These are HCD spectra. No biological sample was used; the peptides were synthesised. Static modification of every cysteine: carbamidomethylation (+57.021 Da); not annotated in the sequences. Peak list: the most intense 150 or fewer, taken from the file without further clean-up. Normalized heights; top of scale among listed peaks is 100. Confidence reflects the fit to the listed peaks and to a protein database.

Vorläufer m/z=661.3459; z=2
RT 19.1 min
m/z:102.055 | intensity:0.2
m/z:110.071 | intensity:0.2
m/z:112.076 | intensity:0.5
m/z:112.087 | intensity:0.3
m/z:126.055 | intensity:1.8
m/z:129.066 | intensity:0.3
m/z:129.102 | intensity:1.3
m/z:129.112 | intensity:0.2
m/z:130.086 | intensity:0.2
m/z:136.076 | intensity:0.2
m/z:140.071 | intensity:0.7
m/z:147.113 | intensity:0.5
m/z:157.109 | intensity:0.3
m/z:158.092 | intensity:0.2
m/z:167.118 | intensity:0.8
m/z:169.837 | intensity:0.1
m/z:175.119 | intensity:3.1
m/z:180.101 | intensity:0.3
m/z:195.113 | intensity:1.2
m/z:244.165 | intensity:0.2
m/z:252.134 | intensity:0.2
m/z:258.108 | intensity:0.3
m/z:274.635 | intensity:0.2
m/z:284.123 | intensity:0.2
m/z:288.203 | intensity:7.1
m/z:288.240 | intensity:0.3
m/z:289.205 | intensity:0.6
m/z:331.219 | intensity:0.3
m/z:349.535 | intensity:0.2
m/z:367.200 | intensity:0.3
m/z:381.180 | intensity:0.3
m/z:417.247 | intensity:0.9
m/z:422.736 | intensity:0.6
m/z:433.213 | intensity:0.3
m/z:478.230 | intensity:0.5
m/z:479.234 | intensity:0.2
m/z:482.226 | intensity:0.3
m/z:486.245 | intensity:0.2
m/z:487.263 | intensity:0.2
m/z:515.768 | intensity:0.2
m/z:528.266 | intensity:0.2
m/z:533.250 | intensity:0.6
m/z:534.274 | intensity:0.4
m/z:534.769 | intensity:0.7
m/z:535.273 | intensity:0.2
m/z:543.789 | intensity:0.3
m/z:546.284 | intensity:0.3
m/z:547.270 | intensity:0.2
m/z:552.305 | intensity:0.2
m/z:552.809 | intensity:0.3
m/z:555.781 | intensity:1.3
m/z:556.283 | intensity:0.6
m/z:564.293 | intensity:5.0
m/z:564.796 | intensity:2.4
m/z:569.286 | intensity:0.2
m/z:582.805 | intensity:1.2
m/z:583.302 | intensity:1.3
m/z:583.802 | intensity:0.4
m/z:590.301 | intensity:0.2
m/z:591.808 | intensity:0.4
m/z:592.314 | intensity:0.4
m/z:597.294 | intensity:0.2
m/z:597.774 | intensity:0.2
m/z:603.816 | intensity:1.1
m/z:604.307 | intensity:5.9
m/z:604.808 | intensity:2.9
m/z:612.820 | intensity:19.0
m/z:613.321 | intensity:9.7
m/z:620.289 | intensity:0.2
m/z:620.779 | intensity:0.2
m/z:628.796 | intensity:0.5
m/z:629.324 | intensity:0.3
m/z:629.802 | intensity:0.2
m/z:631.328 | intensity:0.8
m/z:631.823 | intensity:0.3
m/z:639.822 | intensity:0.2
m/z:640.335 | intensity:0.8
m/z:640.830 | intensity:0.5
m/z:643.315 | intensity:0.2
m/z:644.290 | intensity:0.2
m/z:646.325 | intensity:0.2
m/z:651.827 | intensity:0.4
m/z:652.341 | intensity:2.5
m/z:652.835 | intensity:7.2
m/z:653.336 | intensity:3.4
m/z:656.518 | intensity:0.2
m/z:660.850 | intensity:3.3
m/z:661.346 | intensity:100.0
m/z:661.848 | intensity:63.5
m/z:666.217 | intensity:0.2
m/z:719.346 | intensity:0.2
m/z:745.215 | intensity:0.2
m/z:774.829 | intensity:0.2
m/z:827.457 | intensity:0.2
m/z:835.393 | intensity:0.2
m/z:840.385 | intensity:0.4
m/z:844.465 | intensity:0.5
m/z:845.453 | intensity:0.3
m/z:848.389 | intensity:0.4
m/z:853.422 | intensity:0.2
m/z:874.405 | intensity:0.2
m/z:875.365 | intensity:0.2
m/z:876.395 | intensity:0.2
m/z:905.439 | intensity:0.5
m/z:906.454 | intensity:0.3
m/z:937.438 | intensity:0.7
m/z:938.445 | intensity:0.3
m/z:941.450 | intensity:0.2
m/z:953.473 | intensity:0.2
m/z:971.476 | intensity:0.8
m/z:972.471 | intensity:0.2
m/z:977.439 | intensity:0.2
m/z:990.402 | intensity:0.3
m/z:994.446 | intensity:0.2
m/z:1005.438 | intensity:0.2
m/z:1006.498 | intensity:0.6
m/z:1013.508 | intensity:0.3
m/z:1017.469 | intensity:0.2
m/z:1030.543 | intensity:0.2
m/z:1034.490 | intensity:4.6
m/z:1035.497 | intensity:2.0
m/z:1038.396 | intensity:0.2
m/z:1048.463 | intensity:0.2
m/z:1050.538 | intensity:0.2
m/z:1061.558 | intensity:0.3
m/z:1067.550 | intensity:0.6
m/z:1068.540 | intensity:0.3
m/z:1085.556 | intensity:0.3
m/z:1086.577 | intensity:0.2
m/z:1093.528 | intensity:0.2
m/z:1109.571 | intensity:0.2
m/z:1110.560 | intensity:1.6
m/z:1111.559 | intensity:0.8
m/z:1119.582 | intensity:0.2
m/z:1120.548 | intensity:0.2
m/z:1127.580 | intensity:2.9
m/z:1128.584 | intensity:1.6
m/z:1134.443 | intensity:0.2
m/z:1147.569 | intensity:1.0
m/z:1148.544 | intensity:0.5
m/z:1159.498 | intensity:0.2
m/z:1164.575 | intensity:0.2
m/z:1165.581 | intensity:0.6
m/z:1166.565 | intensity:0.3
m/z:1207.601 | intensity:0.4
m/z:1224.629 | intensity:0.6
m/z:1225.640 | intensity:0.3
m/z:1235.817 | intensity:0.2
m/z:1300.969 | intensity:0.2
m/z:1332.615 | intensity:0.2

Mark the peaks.
175.12 y1 | 288.20 y2 | 417.25 y3 | 546.28 y4 | 844.47 y7 | 422.74 y7 2+ | 487.26 y8 2+ | 515.77 y9 2+ | 1127.58 y10 | 564.29 y10 2+ | 1224.63 y11 | 612.82 y11 2+ | 195.11 b2 | 478.23 b5 | 905.44 b9 | 1034.49 b10 | 1147.57 b11 | 157.11 y1-H2O | 158.09 y1-NH3 | 1013.51 y9-NH3 | 1109.57 y10-H2O | 1110.56 y10-NH3 | 555.78 y10-NH3 2+ | 1207.60 y11-NH3 | 603.82 y11-H2O 2+ | 604.31 y11-NH3 2+ | 1017.47 b10-NH3 | 167.12 a2 | 1006.50 a10 | 1119.58 a11 | 652.34 prec-H2O 2+ | 652.84 prec-NH3 2+ | 661.35 prec 2+ | 252.13 int. PPG | 258.11 int. GEA | 284.12 int. PGE | 102.06 Imm-E | 112.09 Imm-R-NH3 | 129.11 Imm-R | 289.21 y2 isotope | 479.23 b5 isotope | 556.28 y10-NH3 2+ isotope | 564.80 y10 2+ isotope | 604.81 y11-NH3 2+ isotope | 613.32 y11 2+ isotope | 653.34 prec-NH3 2+ isotope | 661.85 prec 2+ isotope | 1035.50 b10 isotope | 1111.56 y10-NH3 isotope | 1128.58 y10 isotope | 1225.64 y11 isotope

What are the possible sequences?
PPPGEAAREELR
ID confidence: 0.99

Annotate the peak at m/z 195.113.
The signal at m/z 195.113 is annotated b2: the first 2 residues (PP), charge 1+.

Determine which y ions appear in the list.
y1, y2, y3, y4, y7, y8, y9, y10 and y11.

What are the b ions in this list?
b2, b5, b9, b10 and b11.

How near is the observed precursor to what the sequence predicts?
That is an error of -1.0 ppm, since the calculated m/z is 661.3466.